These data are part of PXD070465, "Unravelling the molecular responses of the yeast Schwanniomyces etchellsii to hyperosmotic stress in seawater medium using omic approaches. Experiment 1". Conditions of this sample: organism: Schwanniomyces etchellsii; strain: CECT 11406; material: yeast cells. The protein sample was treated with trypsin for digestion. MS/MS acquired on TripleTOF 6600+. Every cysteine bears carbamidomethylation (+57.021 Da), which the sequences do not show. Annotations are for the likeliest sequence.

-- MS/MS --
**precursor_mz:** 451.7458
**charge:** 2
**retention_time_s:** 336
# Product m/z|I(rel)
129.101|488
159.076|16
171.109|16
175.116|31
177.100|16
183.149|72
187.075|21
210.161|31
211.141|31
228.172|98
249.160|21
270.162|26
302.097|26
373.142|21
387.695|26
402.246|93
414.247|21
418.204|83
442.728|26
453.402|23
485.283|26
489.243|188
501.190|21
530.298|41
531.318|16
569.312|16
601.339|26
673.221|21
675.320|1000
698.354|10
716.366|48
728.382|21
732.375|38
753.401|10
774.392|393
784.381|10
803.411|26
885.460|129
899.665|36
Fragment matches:
mz,ion
675.320,y6
774.392,y7
489.243,y5
228.172,b2
418.204,y4
175.116,y1
210.161,b2-H2O
211.141,b2-NH3
485.283,b4
387.695,y7++
414.247,b3
728.382,b7
Likeliest peptide: KVWAGGER
Chance of being right: 0.99
Mods: none | Formula: C40H63N13O11 | Mass error: +0.1 ppm | Backbone bonds with an ion: 5 of 7